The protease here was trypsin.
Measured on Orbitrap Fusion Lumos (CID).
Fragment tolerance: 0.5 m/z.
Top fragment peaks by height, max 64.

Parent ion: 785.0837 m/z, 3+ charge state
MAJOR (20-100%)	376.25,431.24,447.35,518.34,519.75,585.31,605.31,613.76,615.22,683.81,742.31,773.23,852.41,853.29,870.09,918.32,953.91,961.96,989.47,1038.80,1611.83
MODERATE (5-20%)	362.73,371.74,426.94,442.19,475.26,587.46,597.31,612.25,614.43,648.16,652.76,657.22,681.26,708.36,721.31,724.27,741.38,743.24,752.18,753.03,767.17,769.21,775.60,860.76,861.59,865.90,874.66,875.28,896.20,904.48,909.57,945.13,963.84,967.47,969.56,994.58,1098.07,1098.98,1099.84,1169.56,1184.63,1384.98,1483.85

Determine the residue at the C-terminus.
It is lysine (K).

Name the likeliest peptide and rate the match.
[TMT6plex]-SNPSPPSAAMGSAVQHSAAK[TMT6plex] - high

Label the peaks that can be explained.
371.74 -> y5++; 376.25 -> y1+; 431.24 -> b2+; 447.35 -> y2+; 518.34 -> y3+; 519.75 -> b9++; 585.31 -> b10++; 597.31 -> b4-H2O+; 605.31 -> y4+; 613.76 -> b11++; 615.22 -> b4+; 657.22 -> b12++; 683.81 -> b13-H2O++; 742.31 -> y5+ or b14++; 773.23 -> y14++; 852.41 -> y6-H2O+; 865.90 -> b16-H2O++; 870.09 -> y16++; 875.28 -> b16++; 904.48 -> y17-H2O++; 909.57 -> b17-H2O++; 918.32 -> b17++; 945.13 -> b18-H2O++; 953.91 -> b18++; 961.96 -> y18++; 967.47 -> b8+; 969.56 -> y7+; 989.47 -> b19++; 1169.56 -> b10+; 1184.63 -> y10+; 1483.85 -> b14+; 1611.83 -> b15+